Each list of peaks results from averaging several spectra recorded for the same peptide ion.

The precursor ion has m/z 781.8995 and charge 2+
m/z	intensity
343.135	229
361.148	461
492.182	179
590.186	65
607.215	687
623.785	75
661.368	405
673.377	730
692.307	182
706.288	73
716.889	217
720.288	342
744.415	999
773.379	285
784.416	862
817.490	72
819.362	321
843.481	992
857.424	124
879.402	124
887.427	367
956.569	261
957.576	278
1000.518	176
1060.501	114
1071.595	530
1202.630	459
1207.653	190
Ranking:
#1 C(+57.02)SIMDIVAGLDAAVK (confidence 99%)
Formula: C66H115N17O22S2
Theoretical neutral mass: 1561.7844 Da
Bonds covered: 7 of 14
Order taken from the database: C1-I3, G9-L10, D11-K15
Ion assignments:
673.377 → y7
744.415 → y8
843.481 → y9
956.569 → y10
1071.595 → y11
1202.630 → y12
361.148 → b3
492.182 → b4
607.215 → b5
720.288 → b6
819.362 → b7
1060.501 → b10
343.135 → b3-H2O
692.307 → a6
773.379 → precursor-NH3^2
957.576 → y10 isotope

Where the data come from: Sample species: Zea mays. The fragmentation method was CID.